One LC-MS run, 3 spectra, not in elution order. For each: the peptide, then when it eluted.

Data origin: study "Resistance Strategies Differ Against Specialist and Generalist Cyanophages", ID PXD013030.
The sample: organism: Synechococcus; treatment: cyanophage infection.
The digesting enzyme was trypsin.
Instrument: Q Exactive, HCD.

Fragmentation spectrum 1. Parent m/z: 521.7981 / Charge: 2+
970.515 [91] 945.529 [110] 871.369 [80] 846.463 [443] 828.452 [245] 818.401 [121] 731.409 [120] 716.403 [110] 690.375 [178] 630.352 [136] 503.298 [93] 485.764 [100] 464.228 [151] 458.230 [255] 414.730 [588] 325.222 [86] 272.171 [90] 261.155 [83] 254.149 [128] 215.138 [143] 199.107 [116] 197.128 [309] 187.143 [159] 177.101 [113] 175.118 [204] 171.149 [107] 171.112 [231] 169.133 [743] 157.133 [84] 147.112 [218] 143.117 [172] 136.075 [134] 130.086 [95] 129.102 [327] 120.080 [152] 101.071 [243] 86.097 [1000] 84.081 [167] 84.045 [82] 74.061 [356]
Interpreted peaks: {"147.112": "y1", "690.375": "y7", "846.463": "y9", "945.529": "y10", "197.128": "b2", "254.149": "b3", "129.102": "y1-H2O", "130.086": "y1-NH3", "828.452": "y9-H2O", "414.730": "y9-H2O++", "169.133": "a2", "74.061": "imm. T", "84.045": "imm. Q-NH3", "84.081": "imm. K-NH3", "101.071": "imm. Q"}
Best hit: PVGVGQGTTVK
Conf.: 0.99
Recorded at 112.9 min

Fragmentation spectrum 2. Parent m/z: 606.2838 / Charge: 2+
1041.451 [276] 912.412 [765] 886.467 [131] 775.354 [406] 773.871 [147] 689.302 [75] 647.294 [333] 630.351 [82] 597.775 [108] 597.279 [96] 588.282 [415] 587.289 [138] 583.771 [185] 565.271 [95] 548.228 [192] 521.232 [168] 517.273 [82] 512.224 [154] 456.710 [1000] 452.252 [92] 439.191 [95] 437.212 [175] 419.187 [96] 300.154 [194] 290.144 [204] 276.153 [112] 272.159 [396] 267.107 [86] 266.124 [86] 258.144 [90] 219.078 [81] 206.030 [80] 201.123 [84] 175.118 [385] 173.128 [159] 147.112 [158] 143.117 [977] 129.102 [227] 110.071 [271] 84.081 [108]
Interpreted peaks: {"175.118": "y1", "290.144": "y2", "419.187": "y3", "548.228": "y4", "647.294": "y5", "775.354": "y6", "912.412": "y7", "456.710": "y7++", "1041.451": "y8", "521.232": "y8++", "300.154": "b2", "437.212": "b3", "565.271": "b4", "512.224": "y8-H2O++", "143.117": "a1", "272.159": "a2", "597.279": "precursor-H2O++", "597.775": "precursor-NH3++", "266.124": "int(HQ)", "267.107": "int(EH)", "110.071": "imm. H"}
Best hit: [Carbamidomethyl]-IEHQVEEDR
Conf.: 0.85
Recorded at 52.1 min

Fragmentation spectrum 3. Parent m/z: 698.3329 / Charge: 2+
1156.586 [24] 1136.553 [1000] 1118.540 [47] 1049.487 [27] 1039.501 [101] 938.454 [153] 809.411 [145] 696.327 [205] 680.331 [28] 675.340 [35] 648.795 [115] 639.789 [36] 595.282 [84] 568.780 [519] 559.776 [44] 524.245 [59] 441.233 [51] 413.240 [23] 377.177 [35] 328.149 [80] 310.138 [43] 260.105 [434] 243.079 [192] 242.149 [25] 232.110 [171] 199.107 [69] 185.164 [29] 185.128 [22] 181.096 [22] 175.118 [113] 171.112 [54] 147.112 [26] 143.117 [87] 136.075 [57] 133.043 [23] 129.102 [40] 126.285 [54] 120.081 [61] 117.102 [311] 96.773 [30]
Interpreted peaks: {"175.118": "y1", "377.177": "y3", "524.245": "y4", "595.282": "y5", "696.327": "y6", "809.411": "y7", "938.454": "y8", "1039.501": "y9", "1136.553": "y10", "568.780": "y10++", "648.795": "y11++", "260.105": "b2", "1118.540": "y10-H2O", "559.776": "y10-H2O++", "639.789": "y11-H2O++", "232.110": "a2", "171.112": "int(PT-CO)", "181.096": "int(PT-H2O)", "199.107": "int(PT)", "310.138": "int(PTE-H2O)", "328.149": "int(PTE)", "441.233": "int(PTEI)", "120.081": "imm. F", "133.043": "imm. C(cam)"}
Best hit: VC[Carbamidomethyl]PTEITAFSDR
Conf.: 0.99
Recorded at 142.6 min